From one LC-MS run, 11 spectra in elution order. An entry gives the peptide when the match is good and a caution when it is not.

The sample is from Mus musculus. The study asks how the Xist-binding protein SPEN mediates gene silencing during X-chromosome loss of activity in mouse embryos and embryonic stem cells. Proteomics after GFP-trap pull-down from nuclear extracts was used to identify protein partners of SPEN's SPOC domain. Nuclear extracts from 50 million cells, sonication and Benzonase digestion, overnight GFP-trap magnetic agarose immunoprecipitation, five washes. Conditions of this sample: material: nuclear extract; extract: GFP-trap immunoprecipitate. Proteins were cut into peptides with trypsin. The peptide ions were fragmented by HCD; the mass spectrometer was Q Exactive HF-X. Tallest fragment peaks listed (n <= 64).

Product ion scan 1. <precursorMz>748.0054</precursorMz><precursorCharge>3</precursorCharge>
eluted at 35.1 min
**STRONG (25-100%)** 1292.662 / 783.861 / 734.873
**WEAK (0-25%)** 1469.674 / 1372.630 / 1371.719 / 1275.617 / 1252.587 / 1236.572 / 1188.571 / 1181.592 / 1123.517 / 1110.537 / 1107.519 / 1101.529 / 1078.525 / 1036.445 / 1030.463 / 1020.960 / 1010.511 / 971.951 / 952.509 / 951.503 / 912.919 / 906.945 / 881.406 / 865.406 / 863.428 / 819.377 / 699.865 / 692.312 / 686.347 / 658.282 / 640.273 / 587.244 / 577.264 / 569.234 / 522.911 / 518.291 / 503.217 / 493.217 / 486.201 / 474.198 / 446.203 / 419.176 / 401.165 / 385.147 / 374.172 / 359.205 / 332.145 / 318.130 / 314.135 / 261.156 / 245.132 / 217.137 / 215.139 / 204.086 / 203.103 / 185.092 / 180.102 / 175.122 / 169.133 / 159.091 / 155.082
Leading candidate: none found

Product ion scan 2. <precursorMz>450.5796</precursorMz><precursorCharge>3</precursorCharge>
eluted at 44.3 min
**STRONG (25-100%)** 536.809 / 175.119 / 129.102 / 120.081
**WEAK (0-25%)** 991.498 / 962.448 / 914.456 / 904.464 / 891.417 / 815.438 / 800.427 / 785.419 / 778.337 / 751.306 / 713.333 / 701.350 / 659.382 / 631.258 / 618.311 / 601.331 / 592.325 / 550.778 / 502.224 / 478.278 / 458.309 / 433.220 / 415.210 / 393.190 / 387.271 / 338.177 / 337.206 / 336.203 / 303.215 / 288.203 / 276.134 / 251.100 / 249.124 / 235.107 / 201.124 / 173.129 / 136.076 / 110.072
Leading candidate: FETREDIAVIR as its M+1 isotope (confidence 0.99)
Modifications: none
Bonds covered: 7 of 10
Peak assignments: [(120.081, "immonium F"), (175.119, "y1+"), (249.124, "a2+"), (288.203, "y2+"), (387.271, "y3+"), (458.309, "y4+"), (502.224, "int TRED"), (536.809, "y9++"), (592.325, "y10-H2O++"), (601.331, "y10++"), (778.337, "b6+"), (891.417, "b7+")]

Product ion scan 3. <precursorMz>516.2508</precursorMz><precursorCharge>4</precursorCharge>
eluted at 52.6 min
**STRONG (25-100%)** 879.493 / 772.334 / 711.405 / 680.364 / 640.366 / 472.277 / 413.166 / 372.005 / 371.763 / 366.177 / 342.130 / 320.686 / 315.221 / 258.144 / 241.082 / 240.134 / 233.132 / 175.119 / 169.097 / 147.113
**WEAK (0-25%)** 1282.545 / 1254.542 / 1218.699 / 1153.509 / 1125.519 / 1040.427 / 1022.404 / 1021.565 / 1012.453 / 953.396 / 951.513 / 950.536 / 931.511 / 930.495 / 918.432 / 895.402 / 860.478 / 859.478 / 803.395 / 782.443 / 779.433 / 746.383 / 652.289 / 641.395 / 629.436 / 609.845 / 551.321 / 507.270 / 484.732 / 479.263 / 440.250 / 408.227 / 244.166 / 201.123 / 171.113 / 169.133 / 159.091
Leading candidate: SSDQERYSSLEVEYLQK as its M+1 isotope (confidence 0.90)
Modifications: none
Bonds covered: 7 of 16
Peak assignments: [(147.113, "y1+"), (258.144, "y2-NH3+"), (551.321, "y4+"), (680.364, "y5+"), (779.433, "y6+"), (953.396, "b8+"), (1021.565, "y8+"), (1022.404, "b9-H2O+"), (1040.427, "b9+"), (1125.519, "a10+"), (1153.509, "b10+"), (1282.545, "b11+")]

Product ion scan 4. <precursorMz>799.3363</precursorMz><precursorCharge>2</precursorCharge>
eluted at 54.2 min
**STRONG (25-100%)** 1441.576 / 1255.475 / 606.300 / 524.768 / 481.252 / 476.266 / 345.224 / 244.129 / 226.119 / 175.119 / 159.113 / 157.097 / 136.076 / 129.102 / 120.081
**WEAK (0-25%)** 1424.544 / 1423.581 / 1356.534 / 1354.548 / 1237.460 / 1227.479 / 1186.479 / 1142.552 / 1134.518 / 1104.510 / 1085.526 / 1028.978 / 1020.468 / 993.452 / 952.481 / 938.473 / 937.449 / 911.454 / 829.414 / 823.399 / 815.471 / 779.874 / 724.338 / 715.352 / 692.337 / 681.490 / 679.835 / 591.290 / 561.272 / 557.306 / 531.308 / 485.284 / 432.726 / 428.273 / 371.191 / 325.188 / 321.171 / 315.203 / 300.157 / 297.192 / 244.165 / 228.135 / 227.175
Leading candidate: GVSVCE[Dehydrated]TECTDM[Oxidation]GLR (confidence 0.10); GVSVCETE[Dehydrated]CTDM[Oxidation]GLR (confidence 0.10); GVSVCETECTD[Dehydrated]M[Oxidation]GLR (confidence 0.05); GVSVCETECT[Dehydrated]DM[Oxidation]GLR (confidence 0.05)
The peaks do not settle the modification site.
Peak assignments, assuming the first: [(129.102, "a2+"), (157.097, "b2+"), (175.119, "y1+"), (226.119, "b3-H2O+"), (244.129, "b3+"), (325.188, "b4-H2O+"), (345.224, "y3+"), (1237.460, "y11-H2O+"), (1255.475, "y11+"), (1354.548, "y12+"), (1424.544, "y13-NH3+"), (1441.576, "y13+")]

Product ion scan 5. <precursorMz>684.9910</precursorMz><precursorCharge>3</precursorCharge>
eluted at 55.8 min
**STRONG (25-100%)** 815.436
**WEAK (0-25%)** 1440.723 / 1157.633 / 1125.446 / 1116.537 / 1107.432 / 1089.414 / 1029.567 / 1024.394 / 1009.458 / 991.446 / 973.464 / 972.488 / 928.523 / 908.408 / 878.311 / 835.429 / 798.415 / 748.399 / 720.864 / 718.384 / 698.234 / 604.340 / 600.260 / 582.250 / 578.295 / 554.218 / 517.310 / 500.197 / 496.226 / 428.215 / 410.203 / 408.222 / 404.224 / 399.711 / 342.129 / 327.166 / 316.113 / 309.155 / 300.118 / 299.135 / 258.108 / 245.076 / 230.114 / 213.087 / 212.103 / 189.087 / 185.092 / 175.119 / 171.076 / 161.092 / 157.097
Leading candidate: STSSS[Phospho]PAPTQTLPNSITQR (confidence 0.65); STSS[Phospho]SPAPTQTLPNSITQR (confidence 0.15); STS[Phospho]SSPAPTQTLPNSITQR (confidence 0.15)
The peaks do not settle the modification site.
Peak assignments, assuming the first: [(161.092, "a2+"), (171.076, "b2-H2O+"), (175.119, "y1+"), (189.087, "b2+"), (212.103, "int PN"), (230.114, "int TQ"), (258.108, "b3-H2O+"), (299.135, "int PNS"), (309.155, "int PTQ-H2O"), (327.166, "int PTQ"), (399.711, "y7-NH3++"), (404.224, "y3+"), (408.222, "y7++"), (428.215, "int PTQT"), (517.310, "y4+"), (600.260, "b7-H3PO4+"), (604.340, "y5+"), (698.234, "b7+"), (718.384, "y6+"), (798.415, "y7-NH3+"), (815.436, "y7+"), (928.523, "y8+"), (1024.394, "b10+"), (1029.567, "y9+"), (1107.432, "b11-H2O+"), (1125.446, "b11+"), (1157.633, "y10+")]

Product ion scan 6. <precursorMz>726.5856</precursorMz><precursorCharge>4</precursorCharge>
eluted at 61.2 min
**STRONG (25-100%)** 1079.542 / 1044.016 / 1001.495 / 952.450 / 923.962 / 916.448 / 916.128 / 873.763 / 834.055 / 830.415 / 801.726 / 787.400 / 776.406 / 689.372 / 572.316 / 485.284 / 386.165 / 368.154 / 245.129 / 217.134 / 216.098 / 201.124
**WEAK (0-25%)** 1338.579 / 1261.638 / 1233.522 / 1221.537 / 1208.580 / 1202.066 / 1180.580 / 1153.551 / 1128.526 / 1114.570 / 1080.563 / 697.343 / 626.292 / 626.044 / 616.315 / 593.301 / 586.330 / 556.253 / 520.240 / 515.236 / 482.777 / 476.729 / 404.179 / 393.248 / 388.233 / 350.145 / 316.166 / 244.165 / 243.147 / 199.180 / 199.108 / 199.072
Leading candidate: TGTGSPFAGNS[Phospho]PAREGEQDAGSLKDVFK (confidence 0.85)
Modifications: phosphorylation on S11
Bonds covered: 7 of 27
Peak assignments: [(216.098, "int GTG"), (316.166, "int PFA"), (386.165, "b5-H2O+"), (393.248, "y3+"), (404.179, "b5+"), (482.777, "y9++"), (616.315, "y17+++"), (697.343, "y13++"), (834.055, "y23+++"), (923.962, "y17++"), (1044.016, "y20-H3PO4++"), (1079.542, "y21-H3PO4++"), (1128.526, "y21++"), (1202.066, "y22++")]

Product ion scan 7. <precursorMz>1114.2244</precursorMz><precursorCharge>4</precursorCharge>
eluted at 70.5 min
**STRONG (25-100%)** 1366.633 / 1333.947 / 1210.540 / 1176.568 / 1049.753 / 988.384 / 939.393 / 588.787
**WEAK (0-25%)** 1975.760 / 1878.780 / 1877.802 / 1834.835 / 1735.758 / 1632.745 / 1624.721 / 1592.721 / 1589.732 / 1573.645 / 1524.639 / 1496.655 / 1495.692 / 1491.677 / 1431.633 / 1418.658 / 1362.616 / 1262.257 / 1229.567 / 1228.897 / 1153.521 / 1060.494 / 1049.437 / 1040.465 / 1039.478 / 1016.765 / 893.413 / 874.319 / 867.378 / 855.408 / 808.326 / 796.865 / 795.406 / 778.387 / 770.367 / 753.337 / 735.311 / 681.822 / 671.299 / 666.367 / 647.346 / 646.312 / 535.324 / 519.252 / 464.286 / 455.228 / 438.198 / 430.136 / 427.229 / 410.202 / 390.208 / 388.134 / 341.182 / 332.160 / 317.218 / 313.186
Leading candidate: VYS[Phospho]PAHTEEEEEEHLDPKLEEEEEEGVGNDEEMAFLGK (confidence 0.90)
Modifications: phosphorylation on S3
Bonds covered: 12 of 37
Peak assignments: [(317.218, "y3+"), (332.160, "b3-H3PO4+"), (341.182, "int DPK"), (388.134, "int EEE"), (430.136, "b3+"), (464.286, "y4+"), (535.324, "y5+"), (666.367, "y6+"), (778.387, "y7-NH3+"), (795.406, "y7+"), (939.393, "b16-H3PO4++"), (988.384, "b16++"), (1039.478, "y9+"), (1153.521, "y10+"), (1210.540, "y11+"), (1366.633, "y13+"), (1624.721, "y15+"), (1735.758, "y16-H2O+"), (1975.760, "b16+")]

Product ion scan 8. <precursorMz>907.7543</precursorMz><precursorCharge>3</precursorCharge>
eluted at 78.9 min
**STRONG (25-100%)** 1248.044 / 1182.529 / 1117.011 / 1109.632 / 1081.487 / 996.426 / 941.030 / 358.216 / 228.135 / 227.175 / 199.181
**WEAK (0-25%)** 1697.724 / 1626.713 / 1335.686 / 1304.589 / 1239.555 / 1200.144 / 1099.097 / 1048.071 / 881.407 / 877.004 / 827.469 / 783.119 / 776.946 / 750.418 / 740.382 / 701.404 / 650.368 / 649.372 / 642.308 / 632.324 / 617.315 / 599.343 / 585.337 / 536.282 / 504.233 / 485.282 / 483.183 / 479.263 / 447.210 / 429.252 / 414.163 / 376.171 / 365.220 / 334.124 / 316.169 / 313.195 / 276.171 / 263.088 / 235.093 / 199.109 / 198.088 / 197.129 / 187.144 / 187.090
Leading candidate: LLMM[Oxidation]AGIDDCYTS[Dehydrated]ARGCTATLGNFAK (confidence 0.15); LLMM[Oxidation]AGIDDCYT[Dehydrated]SARGCTATLGNFAK (confidence 0.10); LLMM[Oxidation]AGIDDCYTSARGCT[Dehydrated]ATLGNFAK (confidence 0.10)
The peaks do not settle the modification site.
Peak assignments, assuming the first: [(199.181, "a2+"), (227.175, "b2+"), (358.216, "b3+"), (365.220, "y3+"), (479.263, "y4+"), (536.282, "y5+"), (649.372, "y6+"), (740.382, "y15++"), (750.418, "y7+"), (1182.529, "y23++"), (1248.044, "y24++"), (1304.589, "y25++")]

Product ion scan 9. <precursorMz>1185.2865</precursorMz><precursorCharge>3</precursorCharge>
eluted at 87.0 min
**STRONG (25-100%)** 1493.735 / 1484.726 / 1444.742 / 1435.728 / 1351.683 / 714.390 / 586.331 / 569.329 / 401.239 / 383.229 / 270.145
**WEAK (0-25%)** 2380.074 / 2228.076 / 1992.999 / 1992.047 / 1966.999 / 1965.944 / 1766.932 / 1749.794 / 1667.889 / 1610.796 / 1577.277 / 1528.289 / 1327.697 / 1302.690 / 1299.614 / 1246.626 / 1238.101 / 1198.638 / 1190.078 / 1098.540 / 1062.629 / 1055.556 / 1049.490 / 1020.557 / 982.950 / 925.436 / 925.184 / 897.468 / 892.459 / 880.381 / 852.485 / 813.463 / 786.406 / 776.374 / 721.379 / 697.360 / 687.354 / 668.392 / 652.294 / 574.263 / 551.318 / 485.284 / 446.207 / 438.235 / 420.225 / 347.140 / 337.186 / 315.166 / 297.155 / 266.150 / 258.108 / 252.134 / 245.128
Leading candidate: LEQLDHRKPSPTQAAET[Phospho]PALDLPLPSVPAPATL (confidence 0.50); LEQLDHRKPS[Phospho]PTQAAETPALDLPLPSVPAPATL (confidence 0.15)
The peaks do not settle the modification site.
Peak assignments, assuming the first: [(252.134, "int PAT-H2O"), (258.108, "int EQ"), (266.150, "int PAP"), (270.145, "int PAT"), (337.186, "int PAPA"), (383.229, "y4-H2O+"), (401.239, "y4+"), (438.235, "int PAPAT"), (551.318, "y6-H2O+"), (569.329, "y6+"), (668.392, "y7+"), (852.485, "y9+"), (892.459, "b7+"), (982.950, "b17-H2O++"), (1020.557, "b8+"), (1062.629, "y11+"), (1190.078, "b21++"), (1238.101, "b22-NH3++"), (1246.626, "b22++"), (1302.690, "b24-H3PO4++"), (1351.683, "b24++"), (1484.726, "b27-NH3++"), (1528.289, "b29-H3PO4++"), (1577.277, "b29++"), (1965.944, "b17-NH3+")]

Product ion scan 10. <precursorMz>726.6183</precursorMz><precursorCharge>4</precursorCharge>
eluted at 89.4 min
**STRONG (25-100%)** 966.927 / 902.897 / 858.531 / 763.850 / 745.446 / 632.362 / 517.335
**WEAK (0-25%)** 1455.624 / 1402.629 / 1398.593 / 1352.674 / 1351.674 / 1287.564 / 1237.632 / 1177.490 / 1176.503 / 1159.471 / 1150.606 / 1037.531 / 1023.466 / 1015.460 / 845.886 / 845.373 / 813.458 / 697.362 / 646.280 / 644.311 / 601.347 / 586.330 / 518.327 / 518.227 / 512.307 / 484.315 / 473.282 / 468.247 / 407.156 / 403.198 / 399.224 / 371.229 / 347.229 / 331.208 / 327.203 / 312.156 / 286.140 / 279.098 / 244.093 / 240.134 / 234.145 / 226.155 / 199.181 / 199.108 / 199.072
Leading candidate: no confident match

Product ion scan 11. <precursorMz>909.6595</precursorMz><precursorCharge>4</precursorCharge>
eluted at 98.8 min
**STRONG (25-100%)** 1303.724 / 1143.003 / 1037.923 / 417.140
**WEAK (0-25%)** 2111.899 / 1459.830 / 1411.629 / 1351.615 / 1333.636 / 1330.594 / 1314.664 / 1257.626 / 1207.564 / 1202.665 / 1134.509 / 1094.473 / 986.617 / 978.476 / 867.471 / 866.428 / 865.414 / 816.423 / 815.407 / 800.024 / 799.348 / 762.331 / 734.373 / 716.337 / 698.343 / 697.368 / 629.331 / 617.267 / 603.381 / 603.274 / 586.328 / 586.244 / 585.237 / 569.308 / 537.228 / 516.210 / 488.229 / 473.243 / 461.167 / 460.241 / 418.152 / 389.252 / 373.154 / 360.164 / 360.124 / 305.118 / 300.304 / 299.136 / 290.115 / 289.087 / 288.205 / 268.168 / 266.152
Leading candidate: WGPFDLVYGSTQPLGS[Dehydrated]SCDRCP[Oxidation]GWYMFQFHR (confidence 0.25)
Peak assignments: [(268.168, "int PLG"), (488.229, "b4+"), (585.237, "b5-H2O+"), (698.343, "b6-H2O+"), (716.337, "b6+"), (734.373, "y5+"), (762.331, "y19+++"), (815.407, "b7+"), (865.414, "y6+"), (978.476, "b8+"), (1037.923, "y17++"), (1094.473, "y18++"), (1143.003, "y19++"), (1333.636, "b12-H2O+"), (1351.615, "b12+")]